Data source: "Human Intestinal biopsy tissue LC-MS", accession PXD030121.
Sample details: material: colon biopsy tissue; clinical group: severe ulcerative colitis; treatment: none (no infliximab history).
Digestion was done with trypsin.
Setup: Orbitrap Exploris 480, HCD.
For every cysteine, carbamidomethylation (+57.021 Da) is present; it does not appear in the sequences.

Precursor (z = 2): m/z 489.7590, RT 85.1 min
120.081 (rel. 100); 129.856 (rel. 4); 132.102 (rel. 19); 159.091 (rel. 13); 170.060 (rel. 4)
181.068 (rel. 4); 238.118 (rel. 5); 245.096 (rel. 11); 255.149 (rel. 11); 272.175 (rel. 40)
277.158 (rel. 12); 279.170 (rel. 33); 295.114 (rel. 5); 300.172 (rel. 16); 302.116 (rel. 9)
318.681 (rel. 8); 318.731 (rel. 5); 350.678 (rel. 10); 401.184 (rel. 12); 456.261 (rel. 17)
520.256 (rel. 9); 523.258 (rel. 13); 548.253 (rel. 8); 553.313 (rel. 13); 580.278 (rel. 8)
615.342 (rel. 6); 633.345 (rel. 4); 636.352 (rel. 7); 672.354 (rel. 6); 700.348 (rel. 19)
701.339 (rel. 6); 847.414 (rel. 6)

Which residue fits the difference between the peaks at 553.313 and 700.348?
Difference 147.035, in line with methionine (M) with oxidation (residue mass 147.035).

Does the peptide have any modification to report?
Yes. Modification list: oxidation on M6.

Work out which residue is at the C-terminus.
Leucine or isoleucine [L/I].

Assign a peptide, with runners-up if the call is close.
WIVGPM(+15.99)FL
Probability: 0.90
Other possibilities: WIVGP(+15.99)MFL (0.10)
Same sequence; the site is what is uncertain.

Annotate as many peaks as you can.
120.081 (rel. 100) [immonium F]; 129.856 (rel. 4) [n/a]; 132.102 (rel. 19) [y1]; 159.091 (rel. 13) [immonium W]; 170.060 (rel. 4) [n/a]
181.068 (rel. 4) [n/a]; 238.118 (rel. 5) [n/a]; 245.096 (rel. 11) [internal-PM(+15.99)]; 255.149 (rel. 11) [n/a]; 272.175 (rel. 40) [a2]
277.158 (rel. 12) [n/a]; 279.170 (rel. 33) [y2]; 295.114 (rel. 5) [n/a]; 300.172 (rel. 16) [b2]; 302.116 (rel. 9) [internal-GPM(+15.99)]
318.681 (rel. 8) [n/a]; 318.731 (rel. 5) [n/a]; 350.678 (rel. 10) [n/a]; 401.184 (rel. 12) [internal-VGPM(+15.99)]; 456.261 (rel. 17) [b4]
520.256 (rel. 9) [n/a]; 523.258 (rel. 13) [y4]; 548.253 (rel. 8) [n/a]; 553.313 (rel. 13) [b5]; 580.278 (rel. 8) [y5]
615.342 (rel. 6) [n/a]; 633.345 (rel. 4) [n/a]; 636.352 (rel. 7) [b6-CH4SO]; 672.354 (rel. 6) [a6]; 700.348 (rel. 19) [b6]
701.339 (rel. 6) [n/a]; 847.414 (rel. 6) [b7]

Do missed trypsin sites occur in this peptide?
The peptide contains none.

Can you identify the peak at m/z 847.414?
That's b7 at m/z 847.414, in other words the first 7 residues (WIVGPMF), charge 1+.

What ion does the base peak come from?
The ion at m/z 120.081 is immonium F, corresponding to the immonium ion of phenylalanine.